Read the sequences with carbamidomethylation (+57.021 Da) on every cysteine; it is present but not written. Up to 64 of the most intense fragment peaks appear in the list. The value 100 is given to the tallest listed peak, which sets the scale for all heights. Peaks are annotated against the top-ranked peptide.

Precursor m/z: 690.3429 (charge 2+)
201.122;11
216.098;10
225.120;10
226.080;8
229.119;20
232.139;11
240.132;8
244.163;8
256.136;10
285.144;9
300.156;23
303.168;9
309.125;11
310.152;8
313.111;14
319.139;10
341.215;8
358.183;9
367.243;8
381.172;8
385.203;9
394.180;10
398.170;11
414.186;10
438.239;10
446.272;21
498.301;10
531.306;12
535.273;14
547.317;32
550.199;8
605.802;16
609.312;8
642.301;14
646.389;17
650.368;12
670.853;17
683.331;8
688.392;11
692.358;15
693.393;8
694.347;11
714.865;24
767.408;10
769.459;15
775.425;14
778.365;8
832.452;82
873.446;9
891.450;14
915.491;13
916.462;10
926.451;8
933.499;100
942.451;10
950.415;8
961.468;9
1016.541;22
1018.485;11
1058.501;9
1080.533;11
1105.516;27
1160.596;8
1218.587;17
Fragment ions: [(933.499, "y9"), (832.452, "y8"), (547.317, "y5"), (300.156, "b3"), (1016.541, "y10-CH4SO"), (446.272, "y4"), (229.119, "b2"), (646.389, "y6"), (775.425, "y7"), (915.491, "y9-H2O"), (201.122, "a2"), (1080.533, "y10"), (232.139, "y2"), (916.462, "y9-NH3")]
First choice: DLAM[+15.9949]TGEVTLTGR
Match probability: 99%
Formula: C56H98N16O22S
Precursor error: -3.6 ppm
Intensity explained: 41%
Cleavages seen: 9 of 12
Observed mass: 1378.671 Da
Order taken from the database: D1-L2, L10-T11, G12-R13

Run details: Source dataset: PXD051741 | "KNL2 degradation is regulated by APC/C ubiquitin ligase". The sample analysed here came from Arabidopsis thaliana. Recorded for this sample: extract: IgG bead affinity purification, in-gel tryptic digest. The sample was digested using trypsin. Note that the instrument was maXis.